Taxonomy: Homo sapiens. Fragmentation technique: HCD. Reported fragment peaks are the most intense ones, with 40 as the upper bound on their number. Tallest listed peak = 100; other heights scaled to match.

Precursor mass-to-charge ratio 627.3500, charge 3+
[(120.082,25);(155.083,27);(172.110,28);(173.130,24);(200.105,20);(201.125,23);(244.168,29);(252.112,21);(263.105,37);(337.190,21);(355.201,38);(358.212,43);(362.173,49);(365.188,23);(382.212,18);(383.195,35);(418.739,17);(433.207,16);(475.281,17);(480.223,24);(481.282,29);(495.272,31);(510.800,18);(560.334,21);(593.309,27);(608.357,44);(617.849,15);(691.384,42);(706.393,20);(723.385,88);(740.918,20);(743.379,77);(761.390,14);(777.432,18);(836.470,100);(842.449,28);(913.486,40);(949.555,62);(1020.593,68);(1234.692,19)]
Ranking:
1) QASLVFDVALLDLHNPK (prob. 0.99)
PTMs: none
Chemical formula: C86H138N22O25
Share of listed intensity explained: 86%
Cleavages seen: 13 of 16
Source protein: Peptidyl-prolyl cis-trans isomerase FKBP9 (FKBP9, O95302)
Position in protein: 241-257
Organism: Homo sapiens
Neutral mass: 1879.028 Da
Labelled peaks:
- 244.17: y2 +PK
- 358.21: y3 +N
- 495.27: y4 +H
- 608.36: y5 +L
- 723.39: y6 +D
- 836.47: y7 +L
- 418.74: y7 2+
- 949.56: y8 +L
- 475.28: y8 2+
- 1020.59: y9 +A
- 510.80: y9 2+
- 560.33: y10 2+ +V
- 1234.69: y11 +D
- 617.85: y11 2+
- 691.38: y12 2+ +F
- 740.92: y13 2+ +V
- 200.11: b2 +QA
- 761.39: b7
- 382.21: b4-H2O
- 383.20: b4-NH3
- 481.28: b5-H2O
- 743.38: b7-H2O
- 842.45: b8-H2O
- 913.49: b9-H2O
- 172.11: a2
- 173.13: int. SL-CO
- 201.13: int. SL
- 252.11: int. HN
- 263.11: int. FD
- 362.17: int. VFD
- 480.22: int. DLHN
- 120.08: imm F